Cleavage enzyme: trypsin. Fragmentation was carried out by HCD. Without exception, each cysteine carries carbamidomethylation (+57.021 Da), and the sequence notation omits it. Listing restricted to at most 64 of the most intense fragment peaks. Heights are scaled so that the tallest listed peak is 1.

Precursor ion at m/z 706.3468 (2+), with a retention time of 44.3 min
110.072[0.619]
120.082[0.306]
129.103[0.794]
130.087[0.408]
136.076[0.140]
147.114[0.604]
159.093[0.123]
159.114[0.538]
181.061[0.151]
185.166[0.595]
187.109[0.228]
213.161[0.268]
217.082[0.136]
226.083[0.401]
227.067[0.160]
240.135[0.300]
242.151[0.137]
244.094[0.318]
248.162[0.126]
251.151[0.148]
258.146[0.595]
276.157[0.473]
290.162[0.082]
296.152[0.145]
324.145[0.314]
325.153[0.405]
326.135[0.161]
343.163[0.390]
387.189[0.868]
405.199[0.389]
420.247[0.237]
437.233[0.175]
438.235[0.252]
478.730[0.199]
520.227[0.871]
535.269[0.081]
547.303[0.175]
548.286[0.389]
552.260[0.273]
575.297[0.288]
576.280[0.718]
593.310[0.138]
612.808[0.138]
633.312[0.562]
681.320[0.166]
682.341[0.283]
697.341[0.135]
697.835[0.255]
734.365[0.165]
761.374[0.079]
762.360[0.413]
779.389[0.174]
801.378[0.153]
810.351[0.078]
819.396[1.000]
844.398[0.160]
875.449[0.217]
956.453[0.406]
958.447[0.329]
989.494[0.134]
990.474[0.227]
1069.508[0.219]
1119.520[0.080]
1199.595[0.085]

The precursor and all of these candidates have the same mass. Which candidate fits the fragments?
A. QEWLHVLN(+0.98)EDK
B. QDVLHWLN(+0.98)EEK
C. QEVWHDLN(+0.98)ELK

B, sequence QDVLHWLN(+0.98)EEK. Counting the matched b and y ions gives 1 for A, 13 for B and 1 for C.

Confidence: almost certain
Interpreted peaks:
mz,ion
110.072,imm H
129.103,y1-H2O
130.087,y1-NH3
147.114,y1
159.093,imm W
185.166,int(VL-CO)
213.161,int(VL)
226.083,b2-H2O
227.067,b2-NH3
244.094,b2
251.151,int(LH)
258.146,y2-H2O
276.157,y2
296.152,int(HW-CO)
324.145,int(HW)
325.153,b3-H2O
326.135,b3-NH3
343.163,b3
387.189,y3-H2O
405.199,y3
437.233,int(LHW)
438.235,b4-H2O
478.730,y7^2
520.227,y4
535.269,y8^2
552.260,int(HWLN(+0.98))
575.297,b5-H2O
576.280,b5-NH3
593.310,b5
633.312,y5
697.341,p-H2O^2
697.835,p-NH3^2
761.374,b6-H2O
762.360,b6-NH3
779.389,b6
801.378,y6-H2O
819.396,y6
875.449,b7-NH3
956.453,y7
989.494,b8-H2O
990.474,b8-NH3
1119.520,b9-NH3